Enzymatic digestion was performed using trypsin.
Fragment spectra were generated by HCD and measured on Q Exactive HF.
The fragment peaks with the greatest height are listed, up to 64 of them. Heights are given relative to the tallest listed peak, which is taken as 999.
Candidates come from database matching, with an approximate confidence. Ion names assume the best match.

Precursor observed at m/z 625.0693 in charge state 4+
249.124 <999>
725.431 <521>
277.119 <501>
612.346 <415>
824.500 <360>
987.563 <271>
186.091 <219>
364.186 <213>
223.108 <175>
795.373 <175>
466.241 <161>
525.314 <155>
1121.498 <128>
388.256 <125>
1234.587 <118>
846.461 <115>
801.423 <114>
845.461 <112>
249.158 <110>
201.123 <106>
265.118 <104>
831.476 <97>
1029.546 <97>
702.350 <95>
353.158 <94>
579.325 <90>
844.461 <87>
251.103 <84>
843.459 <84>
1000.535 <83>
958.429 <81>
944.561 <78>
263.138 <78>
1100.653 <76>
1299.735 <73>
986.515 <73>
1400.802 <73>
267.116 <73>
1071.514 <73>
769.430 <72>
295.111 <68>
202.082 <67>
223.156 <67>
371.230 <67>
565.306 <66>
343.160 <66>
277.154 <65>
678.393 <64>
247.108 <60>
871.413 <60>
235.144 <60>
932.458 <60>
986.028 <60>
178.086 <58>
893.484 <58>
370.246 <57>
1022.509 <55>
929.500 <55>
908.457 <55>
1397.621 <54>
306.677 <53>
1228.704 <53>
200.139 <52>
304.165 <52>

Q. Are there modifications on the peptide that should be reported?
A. None.

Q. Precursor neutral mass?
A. The neutral mass is 2496.248 Da, from (m/z − 1.00728) × 4.

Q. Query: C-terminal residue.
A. Lysine, written K.

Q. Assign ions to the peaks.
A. a2 at 249.124 | y6 at 725.431 | b2 at 277.119 | y5 at 612.346 | y7 at 824.500 | y8 at 987.563 | int YS-CO at 223.108 | int LSHQ at 466.241 | y4 at 525.314 | y3 at 388.256 | int LY-CO at 249.158 | int LS at 201.123 | y18(2+) at 1029.546 | int SHQ at 353.158 | int YS at 251.103 | int YV at 263.138 | y9 at 1100.653 | y11 at 1299.735 | y12 at 1400.802 | y13(2+) at 769.430 | int SN at 202.082 | y3-NH3 at 371.230 | int LY at 277.154 | int YV-CO at 235.144 | y17(2+) at 986.028 | y15(2+) at 893.484 | y3-H2O at 370.246 | b12 at 1397.621 | y5(2+) at 306.677 | y10 at 1228.704

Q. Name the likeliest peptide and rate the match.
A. FEYSNATFHTAQLYVLSHQIK (confidence 0.99)

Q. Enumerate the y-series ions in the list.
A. y3, y4, y5, y6, y7, y8, y9, y10, y11, y12, y13, y15, y17 and y18.

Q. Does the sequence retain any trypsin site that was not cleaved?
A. No site was missed.

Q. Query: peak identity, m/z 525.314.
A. Peak m/z 525.314 -> y4: the last 4 residues (HQIK), charge 1+.